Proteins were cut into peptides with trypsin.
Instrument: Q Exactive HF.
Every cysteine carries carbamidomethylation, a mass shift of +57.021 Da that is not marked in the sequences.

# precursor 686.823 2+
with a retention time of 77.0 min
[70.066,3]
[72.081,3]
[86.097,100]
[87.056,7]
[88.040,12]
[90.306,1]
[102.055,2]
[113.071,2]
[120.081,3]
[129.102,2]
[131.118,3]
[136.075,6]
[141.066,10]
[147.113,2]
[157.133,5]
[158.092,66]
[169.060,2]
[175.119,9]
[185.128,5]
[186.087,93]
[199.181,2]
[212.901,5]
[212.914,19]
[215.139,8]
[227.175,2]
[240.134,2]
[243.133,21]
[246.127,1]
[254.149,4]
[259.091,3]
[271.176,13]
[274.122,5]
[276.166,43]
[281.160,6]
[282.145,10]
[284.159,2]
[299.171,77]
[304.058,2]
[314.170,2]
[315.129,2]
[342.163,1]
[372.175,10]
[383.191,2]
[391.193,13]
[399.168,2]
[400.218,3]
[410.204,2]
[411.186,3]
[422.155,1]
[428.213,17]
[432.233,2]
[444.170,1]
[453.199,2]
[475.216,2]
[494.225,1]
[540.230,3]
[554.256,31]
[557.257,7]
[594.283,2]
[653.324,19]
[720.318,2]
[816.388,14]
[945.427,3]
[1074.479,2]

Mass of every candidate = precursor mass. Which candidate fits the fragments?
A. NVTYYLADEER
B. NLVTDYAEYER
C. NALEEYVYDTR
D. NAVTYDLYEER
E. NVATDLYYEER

Which one? C, NALEEYVYDTR. Count the b and y ions that match: 1 for A, 1 for B, 14 for C, 4 for D and 2 for E.

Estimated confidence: 0.99
Explained peaks:
mz,ion
72.081,V immonium
86.097,L/I immonium
87.056,a1
88.040,D immonium
102.055,E immonium
136.075,Y immonium
157.133,int. AL-CO
158.092,a2
169.060,b2-NH3
175.119,y1
185.128,int. AL
186.087,b2
215.139,int. LE-CO
243.133,int. LE
259.091,int. EE
271.176,a3
276.166,y2
281.160,b3-H2O
282.145,b3-NH3
299.171,b3
314.170,int. ALE
372.175,int. LEE
391.193,y3
400.218,a4
410.204,b4-H2O
411.186,b4-NH3
422.155,int. EEY
428.213,b4
540.230,b5-NH3
554.256,y4
557.257,b5
594.283,y9(2+)
653.324,y5
720.318,b6
816.388,y6
945.427,y7
1074.479,y8